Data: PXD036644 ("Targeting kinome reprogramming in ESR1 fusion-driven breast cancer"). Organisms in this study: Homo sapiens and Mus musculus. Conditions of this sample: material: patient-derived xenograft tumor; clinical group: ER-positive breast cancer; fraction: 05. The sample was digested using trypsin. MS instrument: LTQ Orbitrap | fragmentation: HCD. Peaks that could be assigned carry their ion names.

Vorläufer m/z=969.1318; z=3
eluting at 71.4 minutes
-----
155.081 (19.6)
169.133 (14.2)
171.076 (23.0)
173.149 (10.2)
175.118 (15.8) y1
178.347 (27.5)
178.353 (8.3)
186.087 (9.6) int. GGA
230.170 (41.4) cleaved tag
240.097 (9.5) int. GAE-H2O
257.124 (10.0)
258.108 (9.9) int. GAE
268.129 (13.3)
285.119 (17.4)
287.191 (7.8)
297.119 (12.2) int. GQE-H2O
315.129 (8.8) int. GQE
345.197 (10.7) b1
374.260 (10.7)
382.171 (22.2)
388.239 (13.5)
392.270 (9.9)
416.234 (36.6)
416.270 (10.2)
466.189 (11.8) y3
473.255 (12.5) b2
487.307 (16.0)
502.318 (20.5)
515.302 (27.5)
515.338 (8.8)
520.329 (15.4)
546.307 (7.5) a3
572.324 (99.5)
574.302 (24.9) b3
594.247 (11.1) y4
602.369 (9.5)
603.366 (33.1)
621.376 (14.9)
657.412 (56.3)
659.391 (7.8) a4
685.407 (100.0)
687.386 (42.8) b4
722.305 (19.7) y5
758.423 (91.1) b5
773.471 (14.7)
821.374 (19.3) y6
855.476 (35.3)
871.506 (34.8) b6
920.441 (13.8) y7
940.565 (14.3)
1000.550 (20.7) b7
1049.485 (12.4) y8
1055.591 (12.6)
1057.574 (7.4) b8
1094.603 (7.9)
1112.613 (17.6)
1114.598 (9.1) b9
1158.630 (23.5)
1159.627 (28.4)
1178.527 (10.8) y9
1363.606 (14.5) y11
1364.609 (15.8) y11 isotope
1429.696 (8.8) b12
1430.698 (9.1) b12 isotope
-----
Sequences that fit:
1. [TMT6plex]-DQTLAIEGGAEDLGQEEVVQQC[Carbamidomethyl]MR, probability 99%
Calculated monoisotopic mass: 2904.3796 Da | Precursor error: -2.1 ppm | Intensity explained: 39% | Bonds covered: 19 of 23 | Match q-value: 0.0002 | Neutral mass: 2904.374 Da | Residues whose order the peaks leave open: A10-D12, G14-Q15, C22-M23